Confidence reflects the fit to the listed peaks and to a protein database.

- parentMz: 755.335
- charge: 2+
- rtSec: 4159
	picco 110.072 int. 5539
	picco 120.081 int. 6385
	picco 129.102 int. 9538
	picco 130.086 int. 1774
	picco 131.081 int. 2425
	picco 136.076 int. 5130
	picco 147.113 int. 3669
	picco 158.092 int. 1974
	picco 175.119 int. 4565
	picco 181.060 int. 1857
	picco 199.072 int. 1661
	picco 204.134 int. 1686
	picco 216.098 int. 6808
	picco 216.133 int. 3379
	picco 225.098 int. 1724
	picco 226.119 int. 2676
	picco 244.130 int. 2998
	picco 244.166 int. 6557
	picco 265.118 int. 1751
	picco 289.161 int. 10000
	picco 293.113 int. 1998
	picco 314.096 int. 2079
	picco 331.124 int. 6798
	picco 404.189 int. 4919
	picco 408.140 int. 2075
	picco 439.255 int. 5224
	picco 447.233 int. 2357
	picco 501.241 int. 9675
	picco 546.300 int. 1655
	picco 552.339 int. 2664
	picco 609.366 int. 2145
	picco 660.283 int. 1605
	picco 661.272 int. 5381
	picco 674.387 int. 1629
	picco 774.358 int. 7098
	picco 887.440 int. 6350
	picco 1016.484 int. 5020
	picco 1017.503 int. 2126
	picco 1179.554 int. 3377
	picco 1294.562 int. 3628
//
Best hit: SQDYELLC[Carbamidomethyl]PN[Deamidated]GGR, 98%
Modifications: carbamidomethylation on C8 and deamidation on N10 | Matched intensity: 56% | Backbone bonds with an ion: 10 of 12 | Organism: Tenebrio molitor | Measured neutral mass: 1508.655 Da | Order taken from the database: S1-Q2
Peak assignments: 289.161 -> y3 | 501.241 -> y5 | 774.358 -> y7 | 216.098 -> b2 | 331.124 -> b3 | 887.440 -> y8 | 661.272 -> y6 | 136.076 -> imm Y | 1016.484 -> y9 | 404.189 -> y4 | 175.119 -> y1 | 1294.562 -> y11 | 1179.554 -> y10 | 314.096 -> b3-NH3 | 408.140 -> int. DYE | 293.113 -> int. YE | 158.092 -> y1-NH3 | 265.118 -> int. YE-CO | 199.072 -> b2-NH3

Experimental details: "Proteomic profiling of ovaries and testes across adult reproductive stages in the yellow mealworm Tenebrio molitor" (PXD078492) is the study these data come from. Sampled organism(s): Tenebrio molitor. Recorded for this sample: material: ovary; time: 1 days post-eclosion. Proteins were cut into peptides with trypsin. The instrument was Q Exactive HF, and the fragmentation method was HCD.